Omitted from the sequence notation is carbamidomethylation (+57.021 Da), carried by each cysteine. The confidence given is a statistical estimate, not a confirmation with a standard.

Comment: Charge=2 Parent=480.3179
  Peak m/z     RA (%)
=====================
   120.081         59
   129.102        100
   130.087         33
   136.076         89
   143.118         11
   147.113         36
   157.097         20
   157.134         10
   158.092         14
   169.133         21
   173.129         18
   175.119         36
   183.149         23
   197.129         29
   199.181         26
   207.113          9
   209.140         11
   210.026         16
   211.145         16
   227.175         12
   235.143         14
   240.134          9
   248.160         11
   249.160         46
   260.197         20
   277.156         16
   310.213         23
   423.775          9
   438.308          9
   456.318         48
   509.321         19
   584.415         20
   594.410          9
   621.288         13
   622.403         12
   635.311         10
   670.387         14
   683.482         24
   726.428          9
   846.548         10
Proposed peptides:
1. IYVKPVLK 99%
Modified residues: none
Calculated mass: 958.6215 Da
Error: -0.3 ppm
Matched intensity: 52%
Bond coverage: 6 of 7
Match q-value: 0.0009
Residues whose order the peaks leave open: P5-V6
Peak assignments: {"y1 +K": 147.113, "y2 +L": 260.197, "y4 +PV": 456.318, "y5 +K": 584.415, "y6 +V": 683.482, "y7 +Y": 846.548, "y7^2": 423.775, "b2 +IY": 277.156, "y1-H2O": 129.102, "y1-NH3": 130.087, "y4-H2O": 438.308, "a2": 249.160, "int PVL": 310.213, "Imm-Y": 136.076}

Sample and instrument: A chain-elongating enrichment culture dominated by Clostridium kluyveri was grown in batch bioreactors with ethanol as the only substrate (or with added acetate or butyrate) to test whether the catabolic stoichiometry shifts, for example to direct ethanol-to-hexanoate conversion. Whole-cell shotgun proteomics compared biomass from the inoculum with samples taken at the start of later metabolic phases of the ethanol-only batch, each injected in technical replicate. Sample details: organism: Clostridium kluyveri-dominated enrichment culture; material: cell pellet; medium: mineral medium. Enzyme: trypsin. Fragmentation by HCD; spectra measured on Q Exactive.